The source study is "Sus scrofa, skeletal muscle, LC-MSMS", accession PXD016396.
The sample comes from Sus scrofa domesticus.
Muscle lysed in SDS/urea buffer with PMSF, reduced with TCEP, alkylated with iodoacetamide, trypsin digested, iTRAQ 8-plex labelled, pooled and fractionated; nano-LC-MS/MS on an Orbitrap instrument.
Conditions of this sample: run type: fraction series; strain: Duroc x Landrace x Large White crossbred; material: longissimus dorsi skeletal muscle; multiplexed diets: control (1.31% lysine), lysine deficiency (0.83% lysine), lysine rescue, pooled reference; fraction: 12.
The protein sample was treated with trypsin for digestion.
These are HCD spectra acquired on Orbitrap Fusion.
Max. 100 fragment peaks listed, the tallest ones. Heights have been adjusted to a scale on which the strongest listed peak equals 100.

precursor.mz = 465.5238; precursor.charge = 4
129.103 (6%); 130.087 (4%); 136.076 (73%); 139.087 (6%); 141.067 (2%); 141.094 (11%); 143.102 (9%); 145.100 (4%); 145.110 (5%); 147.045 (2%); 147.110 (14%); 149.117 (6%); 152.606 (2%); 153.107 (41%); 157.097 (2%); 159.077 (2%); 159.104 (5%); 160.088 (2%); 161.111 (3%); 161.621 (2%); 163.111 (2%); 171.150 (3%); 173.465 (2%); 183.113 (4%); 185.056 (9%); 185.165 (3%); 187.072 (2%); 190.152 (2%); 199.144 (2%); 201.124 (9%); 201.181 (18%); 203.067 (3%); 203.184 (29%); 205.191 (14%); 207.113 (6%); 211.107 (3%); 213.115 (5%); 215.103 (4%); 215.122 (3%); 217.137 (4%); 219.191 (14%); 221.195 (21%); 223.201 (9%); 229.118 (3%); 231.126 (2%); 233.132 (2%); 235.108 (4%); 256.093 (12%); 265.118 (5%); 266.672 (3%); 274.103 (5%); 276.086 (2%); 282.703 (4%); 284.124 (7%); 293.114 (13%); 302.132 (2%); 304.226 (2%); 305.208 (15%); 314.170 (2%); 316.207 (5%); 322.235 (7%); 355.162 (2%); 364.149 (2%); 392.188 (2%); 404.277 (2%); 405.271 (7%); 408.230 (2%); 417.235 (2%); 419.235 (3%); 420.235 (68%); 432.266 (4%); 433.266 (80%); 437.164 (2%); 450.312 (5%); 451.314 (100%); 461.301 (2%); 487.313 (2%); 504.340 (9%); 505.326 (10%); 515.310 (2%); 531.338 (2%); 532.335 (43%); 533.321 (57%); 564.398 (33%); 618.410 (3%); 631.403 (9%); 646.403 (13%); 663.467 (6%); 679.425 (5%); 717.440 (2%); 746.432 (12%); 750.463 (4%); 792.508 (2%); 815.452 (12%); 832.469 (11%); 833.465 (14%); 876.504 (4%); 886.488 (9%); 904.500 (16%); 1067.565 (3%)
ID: (+304.21)-QVVDSAYEVIK(+304.21) - almost certain
Theoretical neutral mass: 1858.0661 Da
Matched intensity: 52%
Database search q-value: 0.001
Measured neutral mass: 1858.066 Da
Residues the ladder does not order: none
Fragment matches: immonium Y = 136.08, internal-VV-CO = 171.15, internal-DS-H2O = 185.06, internal-VV = 199.14, internal-EV-CO = 201.12, internal-DS = 203.07, internal-AY-CO = 207.11, internal-EV-H2O = 211.11, internal-VD = 215.10, internal-EV = 229.12, internal-AY = 235.11, internal-DSA-H2O = 256.09, internal-YE-CO = 265.12, internal-DSA = 274.10, y2++ = 282.70, internal-VDS-H2O = 284.12, internal-YE = 293.11, internal-VDS = 302.13, internal-VVD = 314.17, internal-AYE = 364.15, a1 = 405.27, b1 = 433.27, internal-DSAY = 437.16, y1 = 451.31, a2 = 504.34, b2-NH3 = 515.31, b2 = 532.34, y2 = 564.40, b3 = 631.40, y3 = 663.47, b4 = 746.43, y4 = 792.51, b5-H2O = 815.45, b5 = 833.47, a6 = 876.50, b6-H2O = 886.49, b6 = 904.50, b7 = 1067.57